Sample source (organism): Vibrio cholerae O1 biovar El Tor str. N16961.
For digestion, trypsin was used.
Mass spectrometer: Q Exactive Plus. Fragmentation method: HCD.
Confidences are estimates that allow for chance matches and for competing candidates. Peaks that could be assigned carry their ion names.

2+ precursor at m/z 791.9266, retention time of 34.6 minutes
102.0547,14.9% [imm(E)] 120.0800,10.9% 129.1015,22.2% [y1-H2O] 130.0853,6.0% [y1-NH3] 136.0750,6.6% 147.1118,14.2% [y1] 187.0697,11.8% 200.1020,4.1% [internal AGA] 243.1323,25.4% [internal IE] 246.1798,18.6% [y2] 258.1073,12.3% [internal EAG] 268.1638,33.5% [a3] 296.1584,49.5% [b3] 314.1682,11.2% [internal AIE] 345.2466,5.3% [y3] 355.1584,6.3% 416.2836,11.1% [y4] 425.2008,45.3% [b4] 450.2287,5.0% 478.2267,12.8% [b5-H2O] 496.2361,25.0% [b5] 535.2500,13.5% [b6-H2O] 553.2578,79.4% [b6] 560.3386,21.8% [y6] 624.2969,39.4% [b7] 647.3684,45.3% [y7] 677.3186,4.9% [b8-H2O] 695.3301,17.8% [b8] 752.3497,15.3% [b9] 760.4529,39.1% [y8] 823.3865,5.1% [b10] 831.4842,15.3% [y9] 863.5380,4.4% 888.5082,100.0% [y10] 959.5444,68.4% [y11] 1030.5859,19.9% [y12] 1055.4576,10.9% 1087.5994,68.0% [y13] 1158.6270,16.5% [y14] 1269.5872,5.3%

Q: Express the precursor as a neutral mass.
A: From (m/z − 1.00728) × 2 we get 1581.839 Da.

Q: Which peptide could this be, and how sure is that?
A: (-17.03)-QAIEAGAAGAISGSAVVK
Confidence: 99%